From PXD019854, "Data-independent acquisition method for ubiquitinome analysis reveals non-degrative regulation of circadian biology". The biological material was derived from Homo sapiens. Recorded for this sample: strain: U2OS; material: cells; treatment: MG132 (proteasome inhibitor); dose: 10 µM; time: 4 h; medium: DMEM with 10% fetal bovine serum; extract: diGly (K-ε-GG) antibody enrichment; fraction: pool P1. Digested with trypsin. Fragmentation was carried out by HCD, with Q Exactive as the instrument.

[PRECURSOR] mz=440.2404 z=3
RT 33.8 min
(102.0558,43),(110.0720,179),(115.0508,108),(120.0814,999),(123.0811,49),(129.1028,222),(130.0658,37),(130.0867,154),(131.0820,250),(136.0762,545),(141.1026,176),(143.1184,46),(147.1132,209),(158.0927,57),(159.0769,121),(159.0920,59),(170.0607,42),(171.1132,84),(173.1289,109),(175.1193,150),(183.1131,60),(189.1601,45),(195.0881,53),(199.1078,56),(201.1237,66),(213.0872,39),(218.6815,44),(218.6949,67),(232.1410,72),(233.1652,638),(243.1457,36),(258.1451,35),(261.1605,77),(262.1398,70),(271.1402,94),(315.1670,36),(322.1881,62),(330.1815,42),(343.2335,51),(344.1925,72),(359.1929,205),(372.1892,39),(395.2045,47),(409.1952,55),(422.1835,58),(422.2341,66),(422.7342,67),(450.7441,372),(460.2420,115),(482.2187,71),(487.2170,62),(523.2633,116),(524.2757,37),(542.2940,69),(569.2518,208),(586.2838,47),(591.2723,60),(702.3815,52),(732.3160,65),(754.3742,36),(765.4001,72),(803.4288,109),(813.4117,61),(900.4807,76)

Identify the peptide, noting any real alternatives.
FISAPTK[GG]TPDK (0.99)

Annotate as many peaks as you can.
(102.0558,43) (n/a),(110.0720,179) (n/a),(115.0508,108) (n/a),(120.0814,999) (immonium F),(123.0811,49) (n/a),(129.1028,222) (y1-H2O),(130.0658,37) (n/a),(130.0867,154) (y1-NH3),(131.0820,250) (int. SA-CO),(136.0762,545) (n/a),(141.1026,176) (n/a),(143.1184,46) (n/a),(147.1132,209) (y1),(158.0927,57) (n/a),(159.0769,121) (int. SA),(159.0920,59) (n/a),(170.0607,42) (n/a),(171.1132,84) (int. PT-CO),(173.1289,109) (int. IS-CO),(175.1193,150) (n/a),(183.1131,60) (int. IS-H2O),(189.1601,45) (n/a),(195.0881,53) (n/a),(199.1078,56) (int. PT),(201.1237,66) (int. IS),(213.0872,39) (int. PD),(218.6815,44) (n/a),(218.6949,67) (n/a),(232.1410,72) (n/a),(233.1652,638) (a2),(243.1457,36) (n/a),(258.1451,35) (n/a),(261.1605,77) (b2),(262.1398,70) (y2),(271.1402,94) (n/a),(315.1670,36) (n/a),(322.1881,62) (n/a),(330.1815,42) (b3-H2O),(343.2335,51) (n/a),(344.1925,72) (int. TK[GG]),(359.1929,205) (y3),(372.1892,39) (n/a),(395.2045,47) (n/a),(409.1952,55) (n/a),(422.1835,58) (n/a),(422.2341,66) (n/a),(422.7342,67) (n/a),(450.7441,372) (y7++),(460.2420,115) (y4),(482.2187,71) (n/a),(487.2170,62) (n/a),(523.2633,116) (n/a),(524.2757,37) (n/a),(542.2940,69) (int. PTK[GG]T),(569.2518,208) (n/a),(586.2838,47) (n/a),(591.2723,60) (n/a),(702.3815,52) (y5),(732.3160,65) (n/a),(754.3742,36) (int. PTK[GG]TPD),(765.4001,72) (n/a),(803.4288,109) (y6),(813.4117,61) (n/a),(900.4807,76) (y7)

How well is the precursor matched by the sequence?
Theoretical m/z = 440.2382, thus error = +4.9 ppm.

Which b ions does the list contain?
b2.

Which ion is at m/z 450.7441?
The peak at m/z 450.7441 is assigned to y7++, which represents the last 7 residues (PTKTPDK), charge 2+.